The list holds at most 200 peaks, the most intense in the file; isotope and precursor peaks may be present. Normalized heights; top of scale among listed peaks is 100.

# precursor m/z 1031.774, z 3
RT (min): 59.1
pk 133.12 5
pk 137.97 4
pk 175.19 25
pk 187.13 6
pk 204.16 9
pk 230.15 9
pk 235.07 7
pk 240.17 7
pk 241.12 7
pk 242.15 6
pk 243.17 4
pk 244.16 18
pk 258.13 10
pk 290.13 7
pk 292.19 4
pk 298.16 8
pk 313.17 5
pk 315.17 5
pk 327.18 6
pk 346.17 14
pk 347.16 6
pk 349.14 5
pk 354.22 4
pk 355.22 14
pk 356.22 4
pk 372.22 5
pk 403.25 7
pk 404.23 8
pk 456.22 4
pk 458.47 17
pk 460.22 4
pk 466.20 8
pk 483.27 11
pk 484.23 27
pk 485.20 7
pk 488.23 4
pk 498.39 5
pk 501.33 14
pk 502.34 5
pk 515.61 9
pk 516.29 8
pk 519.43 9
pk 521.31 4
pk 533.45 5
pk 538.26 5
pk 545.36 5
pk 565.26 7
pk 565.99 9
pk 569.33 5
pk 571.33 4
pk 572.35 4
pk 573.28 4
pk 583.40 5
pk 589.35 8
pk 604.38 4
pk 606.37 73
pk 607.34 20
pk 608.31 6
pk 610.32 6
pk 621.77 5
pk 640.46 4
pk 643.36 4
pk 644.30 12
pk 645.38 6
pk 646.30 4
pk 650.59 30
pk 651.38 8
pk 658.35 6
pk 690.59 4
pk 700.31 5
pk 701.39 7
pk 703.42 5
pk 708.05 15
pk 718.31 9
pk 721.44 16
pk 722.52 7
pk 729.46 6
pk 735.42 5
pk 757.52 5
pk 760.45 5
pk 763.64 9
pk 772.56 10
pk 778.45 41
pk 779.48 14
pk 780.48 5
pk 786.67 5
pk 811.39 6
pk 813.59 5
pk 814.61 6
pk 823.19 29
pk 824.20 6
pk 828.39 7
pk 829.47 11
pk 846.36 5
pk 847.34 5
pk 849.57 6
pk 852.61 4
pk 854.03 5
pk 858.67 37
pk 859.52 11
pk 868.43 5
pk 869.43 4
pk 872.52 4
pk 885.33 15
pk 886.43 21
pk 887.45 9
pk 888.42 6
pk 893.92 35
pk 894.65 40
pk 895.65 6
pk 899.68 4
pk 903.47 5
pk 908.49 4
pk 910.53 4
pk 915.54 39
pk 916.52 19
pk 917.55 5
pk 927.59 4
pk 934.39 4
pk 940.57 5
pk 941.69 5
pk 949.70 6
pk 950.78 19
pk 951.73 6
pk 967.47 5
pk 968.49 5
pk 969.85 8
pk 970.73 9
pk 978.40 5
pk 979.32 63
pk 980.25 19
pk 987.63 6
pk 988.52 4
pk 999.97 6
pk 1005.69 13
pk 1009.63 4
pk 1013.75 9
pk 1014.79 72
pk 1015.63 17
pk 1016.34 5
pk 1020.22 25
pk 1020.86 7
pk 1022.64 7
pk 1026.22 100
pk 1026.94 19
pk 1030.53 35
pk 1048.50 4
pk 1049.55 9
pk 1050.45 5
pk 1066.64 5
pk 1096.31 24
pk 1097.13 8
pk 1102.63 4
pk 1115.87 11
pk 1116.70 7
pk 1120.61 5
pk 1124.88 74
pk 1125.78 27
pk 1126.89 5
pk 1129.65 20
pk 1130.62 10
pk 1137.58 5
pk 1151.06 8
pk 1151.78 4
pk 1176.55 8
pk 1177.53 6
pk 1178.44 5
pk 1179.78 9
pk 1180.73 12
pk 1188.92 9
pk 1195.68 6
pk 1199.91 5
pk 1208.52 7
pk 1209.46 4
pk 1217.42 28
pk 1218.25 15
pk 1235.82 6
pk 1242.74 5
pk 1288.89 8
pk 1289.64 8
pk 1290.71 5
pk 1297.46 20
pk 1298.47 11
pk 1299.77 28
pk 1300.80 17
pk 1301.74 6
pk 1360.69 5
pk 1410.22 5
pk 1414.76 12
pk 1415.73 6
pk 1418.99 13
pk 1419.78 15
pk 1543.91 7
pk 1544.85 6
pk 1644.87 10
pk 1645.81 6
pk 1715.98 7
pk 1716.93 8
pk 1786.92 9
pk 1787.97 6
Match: QEGGEC(+57.02)GQGYAGIAATEDGLVDHGN(+0.98)SQTDR (confidence 95%)
Modifications: carbamidomethylation on C6 and deamidation on N25; Monoisotopic mass: 3092.3014 Da; Share of listed intensity explained: 58%; Organism: Toxoplasma gondii; Precursor neutral mass: 3092.300 Da
Peak assignments: 175.19 -> y1; 519.43 -> y4; 606.37 -> y5; 721.44 -> y6; 778.45 -> y7; 915.54 -> y8; 458.47 -> y8(2+); 1129.65 -> y10; 1242.74 -> y11; 1299.77 -> y12; 650.59 -> y12(2+); 1414.76 -> y13; 708.05 -> y13(2+); 772.56 -> y14(2+); 1644.87 -> y15; 823.19 -> y15(2+); 858.67 -> y16(2+); 1786.92 -> y17; 893.92 -> y17(2+); 950.78 -> y18(2+); 979.32 -> y19(2+); 1014.79 -> y20(2+); 1096.31 -> y21(2+); 1124.88 -> y22(2+); 1188.92 -> y23(2+); 1217.42 -> y24(2+); 1297.46 -> y25(2+); 1418.99 -> y28(2+); 258.13 -> b2; 315.17 -> b3; 372.22 -> b4; 501.33 -> b5; 718.31 -> b7; 846.36 -> b8; 903.47 -> b9; 1137.58 -> b11; 589.35 -> y5-NH3; 703.42 -> y6-H2O; 760.45 -> y7-H2O; 1005.69 -> y20-H2O(2+); 1179.78 -> y23-H2O(2+); 240.17 -> b2-H2O; 298.16 -> b3-NH3; 354.22 -> b4-H2O; 355.22 -> b4-NH3; 483.27 -> b5-H2O; 484.23 -> b5-NH3; 643.36 -> b6-H2O; 644.30 -> b6-NH3; 700.31 -> b7-H2O; 828.39 -> b8-H2O; 829.47 -> b8-NH3; 886.43 -> b9-NH3; 1048.50 -> b10-H2O; 1049.55 -> b10-NH3; 1176.55 -> b12-H2O; 1289.64 -> b13-H2O; 1360.69 -> b14-H2O; 230.15 -> a2; 1026.22 -> parent-H2O(3+); 356.22 -> b4-NH3 M+1; 485.20 -> b5-NH3 M+1; 607.34 -> y5 M+1; 645.38 -> b6-NH3 M+1; 722.52 -> y6 M+1; 779.48 -> y7 M+1; 887.45 -> b9-NH3 M+1; 916.52 -> y8 M+1; 1050.45 -> b10-NH3 M+1; 1130.62 -> y10 M+1; 1290.71 -> b13-H2O M+1; 1300.80 -> y12 M+1; 1415.73 -> y13 M+1; 1645.81 -> y15 M+1; 1787.97 -> y17 M+1

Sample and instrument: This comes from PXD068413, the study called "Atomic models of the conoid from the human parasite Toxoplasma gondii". The sample is from Toxoplasma gondii. Cleavage enzyme: trypsin. MS/MS acquired on Orbitrap Eclipse. Fragment tolerance: 0.5 m/z.